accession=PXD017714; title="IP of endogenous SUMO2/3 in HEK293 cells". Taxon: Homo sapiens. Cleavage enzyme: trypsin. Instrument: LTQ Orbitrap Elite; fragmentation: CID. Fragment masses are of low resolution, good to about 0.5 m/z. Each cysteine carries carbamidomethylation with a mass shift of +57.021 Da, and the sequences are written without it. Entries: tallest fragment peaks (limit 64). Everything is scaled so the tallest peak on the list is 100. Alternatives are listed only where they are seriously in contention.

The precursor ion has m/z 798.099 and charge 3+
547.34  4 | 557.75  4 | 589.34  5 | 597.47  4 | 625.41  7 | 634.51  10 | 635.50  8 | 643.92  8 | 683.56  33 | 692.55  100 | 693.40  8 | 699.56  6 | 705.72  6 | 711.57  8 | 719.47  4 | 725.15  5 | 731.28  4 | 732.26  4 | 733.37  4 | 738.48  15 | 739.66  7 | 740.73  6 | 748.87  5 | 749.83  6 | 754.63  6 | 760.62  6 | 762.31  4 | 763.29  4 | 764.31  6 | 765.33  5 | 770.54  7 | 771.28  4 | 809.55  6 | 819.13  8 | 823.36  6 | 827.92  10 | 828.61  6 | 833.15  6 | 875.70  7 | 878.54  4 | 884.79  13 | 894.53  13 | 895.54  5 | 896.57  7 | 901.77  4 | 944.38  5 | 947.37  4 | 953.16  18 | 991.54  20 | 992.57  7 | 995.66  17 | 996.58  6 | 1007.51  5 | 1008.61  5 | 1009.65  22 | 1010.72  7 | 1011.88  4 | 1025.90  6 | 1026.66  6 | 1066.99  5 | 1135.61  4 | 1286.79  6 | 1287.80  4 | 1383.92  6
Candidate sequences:
1. LFNLHLASLPPGHTLFSGISDR | firm, 99%
Elemental formula: C110H170N30O30
Matched intensity: 60%
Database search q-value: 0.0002
Organism: Homo sapiens
Residues the ladder does not order: L1-L4, P11-H13, L15-F16, G18-R22
Peak annotations: 547.34 is y5, 634.51 is y6, 894.53 is y8, 995.66 is y9, 1286.79 is y12, 643.92 is y12 2+, 692.55 is y13 2+, 827.92 is y16 2+, 884.79 is y17 2+, 953.16 is y18 2+, 625.41 is b5, 738.48 is b6, 809.55 is b7, 896.57 is b8, 699.56 is b13 2+, 683.56 is y13-H2O 2+, 878.54 is b8-H2O, 991.54 is b9-H2O, 1009.65 is b9 or y19 2+, 739.66 is b6 M+1, 895.54 is y8 M+1, 996.58 is y9 M+1, 1287.80 is y12 M+1